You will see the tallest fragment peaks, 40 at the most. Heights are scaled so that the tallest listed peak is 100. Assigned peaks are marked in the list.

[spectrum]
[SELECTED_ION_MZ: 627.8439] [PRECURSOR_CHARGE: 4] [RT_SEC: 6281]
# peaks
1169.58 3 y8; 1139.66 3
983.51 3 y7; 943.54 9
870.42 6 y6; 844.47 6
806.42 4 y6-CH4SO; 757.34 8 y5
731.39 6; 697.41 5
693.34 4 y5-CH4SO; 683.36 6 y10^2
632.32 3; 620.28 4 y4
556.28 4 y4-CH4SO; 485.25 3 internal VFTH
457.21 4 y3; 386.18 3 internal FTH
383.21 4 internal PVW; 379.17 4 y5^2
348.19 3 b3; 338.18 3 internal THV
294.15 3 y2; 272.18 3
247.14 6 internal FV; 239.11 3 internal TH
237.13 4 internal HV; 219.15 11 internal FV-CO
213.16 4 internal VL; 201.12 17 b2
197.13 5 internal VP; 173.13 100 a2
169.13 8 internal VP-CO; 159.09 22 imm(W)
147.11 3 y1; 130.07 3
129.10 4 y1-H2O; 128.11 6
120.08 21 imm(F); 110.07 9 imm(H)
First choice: SIFVFTHVLVPVWIIHYYM[Oxidation]K (high)
Modifications: oxidation on M19; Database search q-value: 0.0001; From protein: NADH dehydrogenase [ubiquinone] 1 beta subcomplex subunit 6 (NDUFB6, O95139); Measured neutral mass: 2507.346 Da; Residues the ladder does not order: S1-I2, V4-V10, P11-V12

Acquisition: Species of origin: Homo sapiens. Experimental condition: strain: U2OS; material: cells; treatment: MG132 (proteasome inhibitor); dose: 10 µM; time: 4 h; medium: DMEM with 10% fetal bovine serum; extract: diGly (K-ε-GG) antibody enrichment; fraction: pool P2. The protein sample was treated with trypsin for digestion. Fragmentation: HCD; instrument: Q Exactive.